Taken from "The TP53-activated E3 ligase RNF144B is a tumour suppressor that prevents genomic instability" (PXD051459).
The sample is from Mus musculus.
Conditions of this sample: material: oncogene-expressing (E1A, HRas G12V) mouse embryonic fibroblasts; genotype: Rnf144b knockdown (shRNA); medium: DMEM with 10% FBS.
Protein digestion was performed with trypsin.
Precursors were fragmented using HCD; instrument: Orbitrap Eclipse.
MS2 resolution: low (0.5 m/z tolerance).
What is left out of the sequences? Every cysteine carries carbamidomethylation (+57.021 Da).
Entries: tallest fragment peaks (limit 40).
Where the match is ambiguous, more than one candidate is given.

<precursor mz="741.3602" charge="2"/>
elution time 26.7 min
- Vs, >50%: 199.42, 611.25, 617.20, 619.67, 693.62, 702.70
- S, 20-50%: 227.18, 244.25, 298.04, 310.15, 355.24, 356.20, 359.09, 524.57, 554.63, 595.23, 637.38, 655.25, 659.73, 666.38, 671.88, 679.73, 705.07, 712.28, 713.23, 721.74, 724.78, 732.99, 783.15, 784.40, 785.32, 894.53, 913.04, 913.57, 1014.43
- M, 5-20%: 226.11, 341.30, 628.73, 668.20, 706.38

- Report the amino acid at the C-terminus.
  K (lysine).

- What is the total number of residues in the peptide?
  It contains 13 residues.

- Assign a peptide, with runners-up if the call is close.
  IIQNTEAGTEDYK, probability 0.99

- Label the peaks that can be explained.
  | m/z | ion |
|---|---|
| 227.18 | b2+ |
| 310.15 | y2+ |
| 355.24 | b3+ |
| 628.73 | y11++ |
| 655.25 | y5+ |
| 712.28 | y6+ |
| 783.15 | y7+ |

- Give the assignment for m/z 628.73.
  The ion at m/z 628.73 is y11++, corresponding to the last 11 residues (QNTEAGTEDYK), charge 2+.

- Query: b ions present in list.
  b2 and b3.

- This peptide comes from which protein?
  Rho guanine nucleotide exchange factor 18 (Arhgef18, Q6P9R4), residues 651 to 663.